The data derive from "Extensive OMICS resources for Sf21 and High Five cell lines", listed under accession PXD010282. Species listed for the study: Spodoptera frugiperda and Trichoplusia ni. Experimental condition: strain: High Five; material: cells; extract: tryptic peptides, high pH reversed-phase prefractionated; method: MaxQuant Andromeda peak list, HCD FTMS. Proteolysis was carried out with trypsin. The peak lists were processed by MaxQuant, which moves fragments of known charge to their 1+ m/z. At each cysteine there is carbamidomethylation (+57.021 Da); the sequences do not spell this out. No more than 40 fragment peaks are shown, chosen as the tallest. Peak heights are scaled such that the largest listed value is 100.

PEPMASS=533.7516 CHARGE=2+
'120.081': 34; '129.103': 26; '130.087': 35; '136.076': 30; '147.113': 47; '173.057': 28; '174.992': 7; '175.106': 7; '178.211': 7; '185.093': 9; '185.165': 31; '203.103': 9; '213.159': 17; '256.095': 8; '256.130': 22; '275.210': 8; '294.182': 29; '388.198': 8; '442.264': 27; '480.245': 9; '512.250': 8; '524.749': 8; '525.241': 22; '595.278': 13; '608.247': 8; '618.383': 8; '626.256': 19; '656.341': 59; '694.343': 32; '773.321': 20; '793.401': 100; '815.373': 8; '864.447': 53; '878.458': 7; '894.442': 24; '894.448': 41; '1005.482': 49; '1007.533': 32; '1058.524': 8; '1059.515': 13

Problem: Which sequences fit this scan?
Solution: (+43.01)-ETHSQFFK
Estimated confidence: 85%

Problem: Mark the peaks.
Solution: {"y1": 147.113, "y2": 294.182, "y5": 656.341, "y6": 793.401, "y7": 894.448, "b1": 173.057, "b5": 626.256, "b6": 773.321, "y1-H2O": 129.103, "y1-NH3": 130.087, "y6-H2O++": 388.198, "b2-H2O": 256.095, "b5-H2O": 608.247, "precursor-H2O++": 524.749, "precursor-NH3++": 525.241, "imm. F": 120.081}

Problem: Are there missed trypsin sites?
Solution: Count: 0.

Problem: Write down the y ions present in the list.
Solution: y1, y2, y5, y6 and y7.